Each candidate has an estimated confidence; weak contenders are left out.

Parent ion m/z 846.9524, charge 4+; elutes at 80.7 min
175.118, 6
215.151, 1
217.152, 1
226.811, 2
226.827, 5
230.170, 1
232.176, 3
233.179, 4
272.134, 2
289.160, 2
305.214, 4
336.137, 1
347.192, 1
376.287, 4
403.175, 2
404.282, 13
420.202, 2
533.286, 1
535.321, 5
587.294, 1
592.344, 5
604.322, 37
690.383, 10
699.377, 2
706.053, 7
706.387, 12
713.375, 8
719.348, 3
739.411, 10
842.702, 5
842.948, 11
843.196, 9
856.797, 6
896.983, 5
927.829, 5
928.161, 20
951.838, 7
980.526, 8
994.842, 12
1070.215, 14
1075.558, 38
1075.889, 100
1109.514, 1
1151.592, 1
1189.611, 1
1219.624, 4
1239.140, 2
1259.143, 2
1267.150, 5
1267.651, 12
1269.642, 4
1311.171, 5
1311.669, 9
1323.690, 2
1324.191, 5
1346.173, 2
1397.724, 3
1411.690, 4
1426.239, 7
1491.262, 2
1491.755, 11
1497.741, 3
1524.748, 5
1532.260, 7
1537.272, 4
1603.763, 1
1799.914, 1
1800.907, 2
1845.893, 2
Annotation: {"y1 +R": 175.12, "y2 +N": 289.16, "y3 +M": 420.20, "y4 +I": 533.29, "y5 +A": 604.32, "y6 +D": 719.35, "y9²⁺ +K[+304.2071]EV": 690.38, "y15²⁺": 980.53, "y16³⁺ +R": 706.05, "y21²⁺": 1267.15, "y22²⁺ +I": 1323.69, "y25²⁺ +MGF": 1491.26, "b1 +[+304.2071]-V": 404.28, "b2 +M": 535.32, "b3 +G": 592.34, "b4 +F": 739.41, "b10": 1269.64, "b11²⁺ +R": 713.38, "b21³⁺": 927.83, "y2-NH3": 272.13, "y3-NH3": 403.18, "y5-NH3": 587.29, "a1": 376.29, "prec-NH3⁴⁺": 842.70, "internal MGF": 336.14, "whole tag": 305.21, "y16³⁺ M+1": 706.39, "prec-NH3⁴⁺ M+1": 842.95, "prec-NH3⁴⁺ M+2": 843.20, "y21²⁺ M+1": 1267.65, "y22²⁺ M+1": 1324.19}
Best hit: [+304.2071]-VMGFIGGTSDRPAPISDK[+304.2071]EVDAIMNR
Confidence: 0.99
Molecular formula: C134[13C]14H244N36[15N]4O45S2 | Mass error: -0.6 ppm | Intensity explained: 40% | Bond coverage: 14 of 25 | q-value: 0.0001 | Precursor neutral mass: 3383.780 Da | Order not fixed by the main ion series: G6-D10, P12-D17, K18-V20

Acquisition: Proteolytic enzyme: trypsin. The data come from Orbitrap Fusion Lumos.